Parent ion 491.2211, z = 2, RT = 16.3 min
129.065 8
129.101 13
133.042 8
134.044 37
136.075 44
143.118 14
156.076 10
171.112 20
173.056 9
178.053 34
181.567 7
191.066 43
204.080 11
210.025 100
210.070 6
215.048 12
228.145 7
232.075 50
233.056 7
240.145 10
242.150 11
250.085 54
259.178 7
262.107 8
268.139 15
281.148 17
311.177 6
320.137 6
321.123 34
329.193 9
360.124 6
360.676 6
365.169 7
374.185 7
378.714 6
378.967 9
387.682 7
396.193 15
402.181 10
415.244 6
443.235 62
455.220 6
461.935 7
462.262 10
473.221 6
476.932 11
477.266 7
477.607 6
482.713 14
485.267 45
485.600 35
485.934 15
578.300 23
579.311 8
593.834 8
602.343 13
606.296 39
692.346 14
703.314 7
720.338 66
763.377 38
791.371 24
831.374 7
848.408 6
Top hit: RATNYNAGD, 0.99
Mods: none
Precursor mass error: -3.6 ppm
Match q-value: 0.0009
Order not fixed by the main ion series: R1-A2
Fragment ions: 134.044 y(1) | 136.075 imm Y | 173.056 y(2)-H2O | 191.066 y(2) | 228.145 b(2) | 262.107 y(3) | 311.177 b(3)-H2O | 329.193 b(3) | 360.676 b(6) 2+ | 387.682 b(7)-NH3 2+ | 396.193 b(7) 2+ | 443.235 b(4) | 482.713 prec-NH3 2+ | 578.300 a(5) | 606.296 b(5) | 692.346 a(6) | 703.314 b(6)-NH3 | 720.338 b(6) | 791.371 b(7) | 831.374 b(8)-NH3 | 848.408 b(8)

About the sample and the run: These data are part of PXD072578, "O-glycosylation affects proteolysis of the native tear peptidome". Sample: Homo sapiens. Endogenous (native) tear fluid peptides were profiled to characterise circulating O-glycopeptides and how O-glycan proximity affects proteolytic cleavage. Tear fluid from two individual donors and one pooled sample was analysed label-free without enzymatic digestion. Tear proteins reduced (DTT) and alkylated (IAA), passed through 10 kDa filter; filtrate peptides desalted on Strata-X SPE; nanoLC on Ultimate3000 with Orbitrap Eclipse, HCD-product-dependent ETD/EThcD; Byonic search. Conditions of this sample: material: tear fluid; extract: endogenous peptides (10 kDa filtrate). Measurement was carried out with no protease digestion. The instrument was Orbitrap Eclipse, and the fragmentation method was HCD.